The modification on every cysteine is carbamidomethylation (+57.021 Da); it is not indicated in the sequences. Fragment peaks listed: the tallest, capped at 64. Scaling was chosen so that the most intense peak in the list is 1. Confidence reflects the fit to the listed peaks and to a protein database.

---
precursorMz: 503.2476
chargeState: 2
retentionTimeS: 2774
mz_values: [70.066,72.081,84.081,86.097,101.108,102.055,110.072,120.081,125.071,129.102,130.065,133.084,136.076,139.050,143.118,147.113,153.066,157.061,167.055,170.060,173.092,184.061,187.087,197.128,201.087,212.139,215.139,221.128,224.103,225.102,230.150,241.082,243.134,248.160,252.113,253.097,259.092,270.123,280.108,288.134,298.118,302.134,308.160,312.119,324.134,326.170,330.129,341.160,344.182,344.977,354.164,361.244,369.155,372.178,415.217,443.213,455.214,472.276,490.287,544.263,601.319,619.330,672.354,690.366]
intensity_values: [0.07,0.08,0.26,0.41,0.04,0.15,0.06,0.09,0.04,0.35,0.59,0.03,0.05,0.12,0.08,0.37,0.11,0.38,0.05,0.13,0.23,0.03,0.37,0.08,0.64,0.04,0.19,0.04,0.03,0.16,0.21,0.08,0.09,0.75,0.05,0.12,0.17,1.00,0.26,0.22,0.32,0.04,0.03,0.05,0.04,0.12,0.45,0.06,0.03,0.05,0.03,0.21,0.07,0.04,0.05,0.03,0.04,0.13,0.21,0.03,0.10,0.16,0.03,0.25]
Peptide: EWAEEITK
Estimated probability: 99%
Modified residues: none; Formula: C45H68N10O16; Theoretical neutral mass: 1004.4815 Da; Error: -0.8 ppm
Fragment matches:
mz,ion
84.081,immonium K-NH3
86.097,immonium L/I
101.108,immonium K
102.055,a1
129.102,y1-H2O
147.113,y1
230.150,y2-H2O
248.160,y2
288.134,a2
298.118,b2-H2O
312.119,int. AEE-H2O
326.170,int. EIT-H2O
330.129,int. AEE
344.182,int. EIT
354.164,int. EEI-H2O
361.244,y3
369.155,b3-H2O
372.178,int. EEI
443.213,int. AEEI
472.276,y4-H2O
490.287,y4
601.319,y5-H2O
619.330,y5
672.354,y6-H2O
690.366,y6

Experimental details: The biological source of the sample is Saccharomyces cerevisiae. Baker's yeast strains (wild type, RPN4 deletion, and reduced-proteasome PRE1 promoter mutant) were exposed briefly to ethanol. The proteomes were compared to see how the ubiquitin-proteasome system and Rpn4 shape the ethanol stress response. Conditions of this sample: medium: YPD. Protein digestion was performed with trypsin. Instrument used: Q Exactive HF.